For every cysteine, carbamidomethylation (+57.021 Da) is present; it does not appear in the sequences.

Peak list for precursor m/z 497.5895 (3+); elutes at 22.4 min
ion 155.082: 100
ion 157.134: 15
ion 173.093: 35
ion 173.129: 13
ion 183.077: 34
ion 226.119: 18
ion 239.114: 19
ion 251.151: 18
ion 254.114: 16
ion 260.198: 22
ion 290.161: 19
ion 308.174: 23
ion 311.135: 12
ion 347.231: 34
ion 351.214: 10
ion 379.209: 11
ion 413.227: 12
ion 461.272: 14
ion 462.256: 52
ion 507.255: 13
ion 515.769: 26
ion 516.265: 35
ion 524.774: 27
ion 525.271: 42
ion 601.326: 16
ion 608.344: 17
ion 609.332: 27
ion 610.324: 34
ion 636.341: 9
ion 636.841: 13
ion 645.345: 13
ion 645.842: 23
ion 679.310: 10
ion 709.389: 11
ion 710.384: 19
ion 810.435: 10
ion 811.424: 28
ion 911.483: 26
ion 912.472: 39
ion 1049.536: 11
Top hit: EAAGIHTTTFN[Deamidated]SIK
Est. probability: 0.95
Other possibilities: nothing close
Formula: C65H103N17O23
Calculated mass: 1489.7413 Da
Mass error: +3.6 ppm
Explained intensity: 61%
Annotation: 173.093 = a2; 183.077 = b2-H2O; 239.114 = HT internal; 251.151 = IH internal; 254.114 = b3-H2O; 260.198 = y2; 308.174 = GIH internal; 311.135 = b4-H2O; 347.231 = y3; 379.209 = AGIH internal; 462.256 = y4; 516.265 = y9-H2O++; 525.271 = y9++; 601.326 = y11-H2O++; 609.332 = y5; 610.324 = y11++; 636.841 = y12-H2O++; 645.842 = y12++; 710.384 = y6; 811.424 = y7; 912.472 = y8; 1049.536 = y9

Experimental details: Sample conditions: organism: Plasmodium falciparum; strain: NF54; extract: streptavidin pull-down of biotinylated proteins; method: nanoLC-MS/MS Orbitrap Exploris 480 DDA positive mode. Digested with trypsin. The peptide ions were fragmented by HCD.